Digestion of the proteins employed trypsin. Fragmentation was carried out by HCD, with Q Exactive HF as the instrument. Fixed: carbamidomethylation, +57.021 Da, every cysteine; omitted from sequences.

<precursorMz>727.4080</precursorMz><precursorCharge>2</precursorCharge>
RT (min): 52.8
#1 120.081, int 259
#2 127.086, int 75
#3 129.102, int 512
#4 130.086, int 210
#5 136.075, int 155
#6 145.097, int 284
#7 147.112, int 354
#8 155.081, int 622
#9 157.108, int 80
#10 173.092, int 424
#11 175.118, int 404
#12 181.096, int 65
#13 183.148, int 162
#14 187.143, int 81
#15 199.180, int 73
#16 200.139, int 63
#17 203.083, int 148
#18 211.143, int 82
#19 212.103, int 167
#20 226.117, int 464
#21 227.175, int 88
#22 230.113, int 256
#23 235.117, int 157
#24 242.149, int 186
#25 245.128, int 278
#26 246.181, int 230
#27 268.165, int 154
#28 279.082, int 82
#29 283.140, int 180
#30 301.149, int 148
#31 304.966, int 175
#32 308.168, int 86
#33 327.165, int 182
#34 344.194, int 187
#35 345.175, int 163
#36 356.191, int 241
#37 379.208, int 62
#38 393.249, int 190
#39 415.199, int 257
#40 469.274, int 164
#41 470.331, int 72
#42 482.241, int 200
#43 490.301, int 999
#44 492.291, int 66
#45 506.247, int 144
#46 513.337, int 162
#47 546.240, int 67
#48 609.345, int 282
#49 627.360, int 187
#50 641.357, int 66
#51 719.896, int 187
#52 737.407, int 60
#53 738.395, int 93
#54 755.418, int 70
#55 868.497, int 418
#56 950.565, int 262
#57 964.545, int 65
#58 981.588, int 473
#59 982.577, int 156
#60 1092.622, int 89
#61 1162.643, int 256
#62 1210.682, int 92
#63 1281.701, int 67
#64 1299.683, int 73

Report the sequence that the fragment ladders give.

The 2+ precursor ion, m/z 727.4080, has neutral mass 1452.801 Da.

y ladder as read from the C-terminus, with water plus a proton (19.018) as the base:
y1 147.112: +128.094 = K
y2 246.181: +99.069 = V
y3 393.249: +147.068 = F
y4 490.301: +97.052 = P
y5 627.360: +137.059 = H
y6 755.418: +128.058 = Q
y7 868.497: +113.079 = L/I
y8 981.588: +113.091 = L/I
y10 1210.682: +229.094 = maybe Q + T; order not shown
Remainder from the last y ion to MH+: 243.13 = maybe D + K, or R + S; order not shown

b ions in order from the N-terminus, measured from a proton (1.007):
b2 173.092: +172.085 = maybe A + T; order not shown
b4 345.175: +172.083 = maybe A + T; order not shown

From b 173.092, y 1210.682 and the neutral mass: 71.04 = A
From b 345.175, y 1210.682 and the neutral mass: 101.04 = T
From b 345.175, y 981.588 and the neutral mass: 128.05 = Q

Together the steps give <gap 172.085>ATQLLQHPFVK, with each open stretch written as its mass. Mass does not tell L from I, so L stands for either.

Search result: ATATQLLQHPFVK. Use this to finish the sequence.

172.085 Da is AT, whose residues add up to 172.085.
Calculated mass 1452.809 Da; observed 1452.801 Da.

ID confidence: secure
Fragment annotation:
y4+ 490.301
b2-H2O+ 155.081
y1-H2O+ 129.102
y8+ 981.588
b3-H2O+ 226.117
b2+ 173.092
y7+ 868.497
y1+ 147.112
a2+ 145.097
int. PF 245.128
immonium F 120.081
int. TQ 230.113
y2+ 246.181
y1-NH3+ 130.086
y3+ 393.249
y5+ 627.360
int. PFV 344.194
int. QL 242.149
b4-H2O+ 327.165
int. ATQ-H2O 283.140
int. TQ-H2O 212.103
b4+ 345.175
int. HP 235.117
int. ATQ 301.149
y6-NH3+ 738.395
y10+ 1210.682
y9-NH3+ 1092.622
int. LL 227.175
int. LL-CO 199.180
y6+ 755.418
int. LLQH 492.291
int. LQH 379.208